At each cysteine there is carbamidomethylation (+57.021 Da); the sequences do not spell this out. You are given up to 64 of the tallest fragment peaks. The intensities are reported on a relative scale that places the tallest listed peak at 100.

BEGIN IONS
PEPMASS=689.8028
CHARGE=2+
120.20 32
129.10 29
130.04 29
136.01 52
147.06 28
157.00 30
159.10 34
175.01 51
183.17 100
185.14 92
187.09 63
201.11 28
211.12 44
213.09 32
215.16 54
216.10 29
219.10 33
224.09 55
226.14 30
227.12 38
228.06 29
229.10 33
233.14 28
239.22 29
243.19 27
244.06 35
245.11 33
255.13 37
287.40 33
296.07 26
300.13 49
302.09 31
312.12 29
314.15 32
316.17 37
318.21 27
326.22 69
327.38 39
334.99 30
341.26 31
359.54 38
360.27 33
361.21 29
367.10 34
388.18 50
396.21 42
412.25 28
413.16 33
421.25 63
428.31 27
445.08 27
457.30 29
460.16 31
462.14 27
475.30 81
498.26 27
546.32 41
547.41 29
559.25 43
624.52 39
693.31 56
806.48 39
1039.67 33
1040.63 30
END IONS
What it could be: {"DPFDIFASTAS[+79.9663]K": 0.95}
Precursor error: +4.1 ppm
Bonds covered: 5 of 11
Neutral mass: 1377.591 Da
Identified fragments: y1 +K (147.06); y2 +S[+79.9663] (314.15); y7 2+ (396.21); b2 +DP (213.09); b3 +F (360.27); y1-H2O (129.10); y1-NH3 (130.04); y2-H2O (296.07); y4-H3PO4 (388.18); y6-H3PO4 (546.32); y7-H3PO4 (693.31); b4-H2O (457.30); a2 (185.14); b4 or y5-H3PO4 (475.30); y8-H3PO4 or b7 (806.48); imm F (120.20)

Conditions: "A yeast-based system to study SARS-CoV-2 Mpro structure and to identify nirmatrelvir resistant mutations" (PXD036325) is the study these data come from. The study covers Saccharomyces cerevisiae and Caenorhabditis elegans. The study builds a yeast system in which growth reports SARS-CoV-2 main protease (Mpro) activity and uses it to find nirmatrelvir-resistant Mpro mutants. The proteomics part compares whole-cell proteomes of yeast expressing active Mpro against yeast expressing the catalytically inactive C145A mutant, with three independent cultures each. Sample details: strain: BY4741 pdr5 deletion; material: whole-cell lysate; medium: SC-Ura with 2% galactose; time: 6 h galactose induction. Spectra from Orbitrap Fusion Lumos. Fragment m/z values are accurate only to about 0.5.